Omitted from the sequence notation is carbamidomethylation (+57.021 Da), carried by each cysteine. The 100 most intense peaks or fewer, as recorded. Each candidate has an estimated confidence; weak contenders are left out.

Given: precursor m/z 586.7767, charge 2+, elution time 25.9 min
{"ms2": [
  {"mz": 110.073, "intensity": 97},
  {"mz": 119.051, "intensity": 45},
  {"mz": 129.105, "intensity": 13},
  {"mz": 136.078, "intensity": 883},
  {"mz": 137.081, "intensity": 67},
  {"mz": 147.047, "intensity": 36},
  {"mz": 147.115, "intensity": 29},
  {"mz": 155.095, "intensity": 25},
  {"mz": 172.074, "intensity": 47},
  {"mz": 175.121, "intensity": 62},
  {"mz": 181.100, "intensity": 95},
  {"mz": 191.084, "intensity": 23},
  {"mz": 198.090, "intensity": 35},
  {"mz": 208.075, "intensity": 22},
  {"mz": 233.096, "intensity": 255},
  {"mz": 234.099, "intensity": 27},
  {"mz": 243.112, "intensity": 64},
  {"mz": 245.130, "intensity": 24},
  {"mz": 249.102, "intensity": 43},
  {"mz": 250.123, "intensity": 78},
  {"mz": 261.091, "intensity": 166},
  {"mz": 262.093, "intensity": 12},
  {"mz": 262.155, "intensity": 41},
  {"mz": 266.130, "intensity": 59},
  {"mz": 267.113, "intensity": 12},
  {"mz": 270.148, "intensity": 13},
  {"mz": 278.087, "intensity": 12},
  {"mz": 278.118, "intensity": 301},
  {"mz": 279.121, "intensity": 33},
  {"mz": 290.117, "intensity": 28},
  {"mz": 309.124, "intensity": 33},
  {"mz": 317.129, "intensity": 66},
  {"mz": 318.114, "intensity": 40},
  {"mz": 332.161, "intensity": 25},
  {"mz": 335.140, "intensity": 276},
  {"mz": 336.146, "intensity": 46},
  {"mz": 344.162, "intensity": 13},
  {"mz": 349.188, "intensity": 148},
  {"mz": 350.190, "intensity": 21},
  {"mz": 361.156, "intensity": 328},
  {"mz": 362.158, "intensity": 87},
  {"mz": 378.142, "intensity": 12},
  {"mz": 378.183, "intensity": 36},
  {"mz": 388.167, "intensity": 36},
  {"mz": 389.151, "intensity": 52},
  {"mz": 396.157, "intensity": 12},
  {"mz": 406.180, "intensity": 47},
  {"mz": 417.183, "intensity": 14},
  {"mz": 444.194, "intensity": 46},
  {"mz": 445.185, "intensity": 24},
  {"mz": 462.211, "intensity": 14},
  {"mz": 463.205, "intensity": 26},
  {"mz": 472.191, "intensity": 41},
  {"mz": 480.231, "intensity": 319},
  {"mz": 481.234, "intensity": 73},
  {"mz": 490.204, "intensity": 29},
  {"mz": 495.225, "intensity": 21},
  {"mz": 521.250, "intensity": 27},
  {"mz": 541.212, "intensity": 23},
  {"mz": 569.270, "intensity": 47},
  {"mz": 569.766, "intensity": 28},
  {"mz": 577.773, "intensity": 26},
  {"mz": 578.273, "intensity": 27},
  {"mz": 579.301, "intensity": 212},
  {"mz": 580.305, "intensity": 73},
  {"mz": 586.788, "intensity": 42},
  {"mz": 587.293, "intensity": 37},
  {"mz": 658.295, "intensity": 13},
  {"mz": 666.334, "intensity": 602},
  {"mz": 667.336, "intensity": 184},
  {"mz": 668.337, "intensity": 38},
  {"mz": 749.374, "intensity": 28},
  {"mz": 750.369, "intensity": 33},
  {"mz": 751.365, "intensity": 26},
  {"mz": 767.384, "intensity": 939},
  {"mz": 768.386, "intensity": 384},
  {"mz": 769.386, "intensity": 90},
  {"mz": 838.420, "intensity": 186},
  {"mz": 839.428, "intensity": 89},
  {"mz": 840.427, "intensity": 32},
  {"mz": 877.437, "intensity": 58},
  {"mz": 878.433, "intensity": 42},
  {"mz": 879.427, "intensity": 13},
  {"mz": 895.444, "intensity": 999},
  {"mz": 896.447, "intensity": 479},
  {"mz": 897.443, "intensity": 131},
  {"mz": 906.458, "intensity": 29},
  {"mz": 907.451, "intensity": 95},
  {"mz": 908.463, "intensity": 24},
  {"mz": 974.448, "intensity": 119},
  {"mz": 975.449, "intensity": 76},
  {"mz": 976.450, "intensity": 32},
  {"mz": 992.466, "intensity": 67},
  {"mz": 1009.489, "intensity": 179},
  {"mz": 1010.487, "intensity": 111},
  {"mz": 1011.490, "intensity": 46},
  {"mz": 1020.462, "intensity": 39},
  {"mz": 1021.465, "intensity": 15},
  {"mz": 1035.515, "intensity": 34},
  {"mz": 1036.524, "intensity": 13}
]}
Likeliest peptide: YNGATSVMSSR
Estimated confidence: confident, 99%
Mods: none | Formula: C47H77N15O18S | Monoisotopic mass: 1171.5292 Da | Explained intensity: 78% | Cleavages seen: 10 of 10 | Taxon: Homo sapiens | Precursor neutral mass: 1171.539 Da | Stretches of unproven order: none
Fragment assignments:
imm(Y) 136.078
imm(Y) isotope 137.081
int NG 172.074
y1+ 175.121
int NGA 243.112
y2-NH3+ 245.130
a2+ 250.123
b2-NH3+ 261.091
b2-NH3+ isotope 262.093
y2+ 262.155
b2+ 278.118
b2+ isotope 279.121
b3-H2O+ 317.129
b3-NH3+ 318.114
y3-NH3+ 332.161
b3+ 335.140
b3+ isotope 336.146
int NGAT 344.162
y3+ 349.188
y3+ isotope 350.190
a4+ 378.183
b4-H2O+ 388.167
b4-NH3+ 389.151
b4+ 406.180
y4-NH3+ 463.205
y4+ 480.231
y4+ isotope 481.234
b5-NH3+ 490.204
precursor-H2O++ 577.773
precursor-NH3++ 578.273
y5+ 579.301
y5+ isotope 580.305
y6+ 666.334
y6+ isotope 667.336
y6+ 2nd isotope 668.337
y7-H2O+ 749.374
y7+ 767.384
y7+ isotope 768.386
y7+ 2nd isotope 769.386
y8+ 838.420
y8+ isotope 839.428
y8+ 2nd isotope 840.427
y9-H2O+ 877.437
y9-H2O+ isotope 878.433
y9+ 895.444
y9+ isotope 896.447
y9+ 2nd isotope 897.443
y10-NH3+ 992.466
y10+ 1009.489
y10+ isotope 1010.487
y10+ 2nd isotope 1011.490

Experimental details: In terms of species, the sample is from Homo sapiens. These are HCD spectra.